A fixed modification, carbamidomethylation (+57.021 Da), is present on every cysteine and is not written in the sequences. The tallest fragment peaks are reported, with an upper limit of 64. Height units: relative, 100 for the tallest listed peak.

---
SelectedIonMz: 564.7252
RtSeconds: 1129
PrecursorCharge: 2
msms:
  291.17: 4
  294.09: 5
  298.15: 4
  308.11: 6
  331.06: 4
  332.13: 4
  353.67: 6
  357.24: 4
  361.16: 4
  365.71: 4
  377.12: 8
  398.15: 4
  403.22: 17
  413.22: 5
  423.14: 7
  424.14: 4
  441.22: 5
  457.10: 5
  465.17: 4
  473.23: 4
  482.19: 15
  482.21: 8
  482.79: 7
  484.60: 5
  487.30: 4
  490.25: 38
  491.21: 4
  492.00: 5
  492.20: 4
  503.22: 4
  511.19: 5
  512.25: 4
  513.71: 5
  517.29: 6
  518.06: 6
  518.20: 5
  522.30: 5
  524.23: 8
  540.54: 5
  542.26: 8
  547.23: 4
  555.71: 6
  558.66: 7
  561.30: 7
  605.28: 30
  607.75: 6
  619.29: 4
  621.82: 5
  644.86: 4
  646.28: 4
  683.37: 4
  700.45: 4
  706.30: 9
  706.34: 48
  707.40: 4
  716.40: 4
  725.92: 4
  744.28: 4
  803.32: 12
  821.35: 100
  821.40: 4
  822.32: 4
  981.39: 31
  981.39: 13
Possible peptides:
* FCDTDSPMR [almost certain, 99%]
Mods: only the fixed ones; Calculated monoisotopic mass: 1127.4376 Da; Mass error: -1.5 ppm; Intensity explained: 54%; Bonds covered: 6 of 8; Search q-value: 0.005
Matched peaks:
m/z 403.22: y3+ +PMR
m/z 490.25: y4+ +S
m/z 605.28: y5+ +D
m/z 706.34: y6+ +T
m/z 353.67: y6++
m/z 821.35: y7+ +D
m/z 981.39: y8+ +C
m/z 308.11: b2+ +FC
m/z 423.14: b3+ +D
m/z 473.23: y4-NH3+
m/z 482.19: y8-H2O++
m/z 377.12: internal CDT

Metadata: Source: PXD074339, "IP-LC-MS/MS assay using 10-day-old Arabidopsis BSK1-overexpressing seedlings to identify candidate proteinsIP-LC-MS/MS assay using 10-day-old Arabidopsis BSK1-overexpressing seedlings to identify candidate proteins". The sample originates from Arabidopsis thaliana. The sample: material: seedlings; time: 10 days; extract: anti-GFP immunoprecipitation. Protease for the digest: trypsin. MS/MS on timsTOF Pro, fragmentation by CID.